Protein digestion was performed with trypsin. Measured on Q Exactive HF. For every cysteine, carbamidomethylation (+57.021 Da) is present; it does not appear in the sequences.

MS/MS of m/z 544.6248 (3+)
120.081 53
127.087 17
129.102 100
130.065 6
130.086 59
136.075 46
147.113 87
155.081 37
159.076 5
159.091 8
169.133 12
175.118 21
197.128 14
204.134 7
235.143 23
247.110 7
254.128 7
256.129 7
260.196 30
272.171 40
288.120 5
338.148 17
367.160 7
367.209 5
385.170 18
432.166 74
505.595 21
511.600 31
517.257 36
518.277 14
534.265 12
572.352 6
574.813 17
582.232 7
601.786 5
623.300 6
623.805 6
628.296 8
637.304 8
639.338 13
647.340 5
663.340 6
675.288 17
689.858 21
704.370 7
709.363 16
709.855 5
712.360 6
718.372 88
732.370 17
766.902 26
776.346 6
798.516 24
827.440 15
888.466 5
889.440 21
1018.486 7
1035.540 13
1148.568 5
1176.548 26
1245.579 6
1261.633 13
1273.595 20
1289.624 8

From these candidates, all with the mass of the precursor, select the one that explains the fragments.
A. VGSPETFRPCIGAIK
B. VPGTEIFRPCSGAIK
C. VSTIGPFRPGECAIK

B.

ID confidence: 0.99
Ion assignments: 129.102: y1-H2O, 718.372: y13²⁺, 147.113: y1, 130.086: y1-NH3, 120.081: imm F, 511.600: y14³⁺, 260.196: y2, 766.902: y14²⁺, 689.858: y12²⁺, 385.170: internal PGTE, 574.813: y10²⁺, 732.370: y7, 709.363: y13-H2O²⁺, 197.128: b2, 518.277: y9²⁺, 1035.540: y9, 639.338: y11²⁺, 169.133: a2, 256.129: internal PGT, 709.855: y13-NH3²⁺, 888.466: y8, 288.120: internal GTE